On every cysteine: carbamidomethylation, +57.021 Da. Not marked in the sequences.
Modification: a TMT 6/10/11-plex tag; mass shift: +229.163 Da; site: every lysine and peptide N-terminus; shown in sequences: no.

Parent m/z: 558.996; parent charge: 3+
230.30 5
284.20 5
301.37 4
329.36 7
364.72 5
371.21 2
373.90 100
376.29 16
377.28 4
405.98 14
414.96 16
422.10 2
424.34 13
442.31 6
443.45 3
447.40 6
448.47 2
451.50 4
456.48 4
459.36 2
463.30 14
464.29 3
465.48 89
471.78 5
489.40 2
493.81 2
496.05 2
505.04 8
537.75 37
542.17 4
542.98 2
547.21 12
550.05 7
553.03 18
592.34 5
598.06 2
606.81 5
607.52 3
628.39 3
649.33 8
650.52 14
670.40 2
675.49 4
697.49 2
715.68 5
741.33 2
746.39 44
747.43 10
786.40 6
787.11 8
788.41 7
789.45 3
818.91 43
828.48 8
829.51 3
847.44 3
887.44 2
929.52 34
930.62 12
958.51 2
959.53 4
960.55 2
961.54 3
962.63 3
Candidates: {"SPITSLTPGESK": "very high, 99%"}
Monoisotopic mass: 1673.9605 Da | Matched intensity: 65% | Backbone bonds with an ion: 7 of 11 | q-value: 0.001 | From protein: Synaptotagmin-11 (SYT11, Q9BT88) | Location: 134-145 | Precursor neutral mass: 1673.966 Da
Assignments:
  376.29 y1
  463.30 y2
  592.34 y3
  649.33 y4
  746.39 y5
  373.90 y5++
  847.44 y6
  424.34 y6++
  628.39 b4
  828.48 b6
  414.96 b6++
  929.52 b7
  465.48 b7++
  606.81 b10++
  650.52 b11++
  405.98 b6-H2O++
  553.03 p-H2O+++
  377.28 y1 M+1
  464.29 y2 M+1
  747.43 y5 M+1
  829.51 b6 M+1
  930.62 b7 M+1

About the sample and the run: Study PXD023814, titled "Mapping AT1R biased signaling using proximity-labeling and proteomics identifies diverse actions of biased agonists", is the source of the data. The sample was sourced from Homo sapiens. Sample conditions: material: cells (streptavidin-enriched proximity-labeled proteins); genotype: doxycycline-inducible AT1R-APEX overexpression; extract: biotin-streptavidin enrichment; method: TMT multiplexed labeling, Orbitrap. Protein cleavage by trypsin. Fragmented using CID. Fragment tolerance: 0.5 m/z.